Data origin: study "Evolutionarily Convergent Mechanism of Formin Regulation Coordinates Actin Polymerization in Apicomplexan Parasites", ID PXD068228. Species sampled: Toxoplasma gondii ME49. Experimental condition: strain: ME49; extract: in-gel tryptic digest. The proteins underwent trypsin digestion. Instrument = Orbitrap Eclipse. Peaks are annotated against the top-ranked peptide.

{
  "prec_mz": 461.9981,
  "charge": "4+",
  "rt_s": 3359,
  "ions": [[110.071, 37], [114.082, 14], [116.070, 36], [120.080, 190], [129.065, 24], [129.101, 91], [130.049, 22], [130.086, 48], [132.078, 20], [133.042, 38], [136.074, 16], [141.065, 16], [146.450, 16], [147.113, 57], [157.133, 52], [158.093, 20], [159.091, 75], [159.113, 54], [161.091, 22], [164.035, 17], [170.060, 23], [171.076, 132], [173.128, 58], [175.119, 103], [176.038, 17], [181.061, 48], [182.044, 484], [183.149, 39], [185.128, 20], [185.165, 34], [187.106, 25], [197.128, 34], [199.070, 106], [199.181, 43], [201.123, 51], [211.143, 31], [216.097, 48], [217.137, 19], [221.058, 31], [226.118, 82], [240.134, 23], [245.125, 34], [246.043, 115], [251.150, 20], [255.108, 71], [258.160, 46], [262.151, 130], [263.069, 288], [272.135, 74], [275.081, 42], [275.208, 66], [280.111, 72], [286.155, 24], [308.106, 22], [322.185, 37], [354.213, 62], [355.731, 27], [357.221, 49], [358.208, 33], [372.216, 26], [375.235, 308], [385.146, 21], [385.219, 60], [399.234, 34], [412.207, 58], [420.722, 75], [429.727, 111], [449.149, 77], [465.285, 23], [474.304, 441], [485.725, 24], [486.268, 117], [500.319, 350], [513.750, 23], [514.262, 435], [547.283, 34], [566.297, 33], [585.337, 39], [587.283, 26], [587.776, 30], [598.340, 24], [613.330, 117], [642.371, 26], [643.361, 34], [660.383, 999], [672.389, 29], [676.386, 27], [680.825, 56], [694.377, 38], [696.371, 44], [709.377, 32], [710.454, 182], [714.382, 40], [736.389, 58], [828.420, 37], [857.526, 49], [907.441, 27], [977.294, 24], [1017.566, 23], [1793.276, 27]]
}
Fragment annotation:
120.080  immonium F
129.101  y1-H2O
130.086  y1-NH3
133.042  immonium C(cam)
147.113  y1
255.108  b2-NH3
272.135  b2
275.208  y2
354.213  PQK internal
355.731  y6 2+
357.221  a3
385.219  b3
399.234  RLE internal
485.725  b8-H2O 2+
486.268  a4
500.319  y4
514.262  b4
566.297  y9 2+
585.337  a5
613.330  b5
696.371  b6-H2O
710.454  y6
714.382  b6
828.420  b7
857.526  y7
Shortlist:
1. DRLEVTNC(+57.02)FPLPQKK	confident
Modified residues: carbamidomethylation on C8
Calculated mass: 1843.9615 Da
Precursor error: +1.0 ppm
Cleavages seen: 11 of 14
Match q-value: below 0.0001
Observed mass: 1843.963 Da
Order not shown by the fragments: D1-R2, P10-L11, P12-Q13
Likely interfering peptide: DM(+15.99)WVLSR, 2+, precursor 461.73. Ions: y1 175.119, y2 262.151, b2 263.069, y3 375.235, b3 449.149, y4 474.304, y5 660.383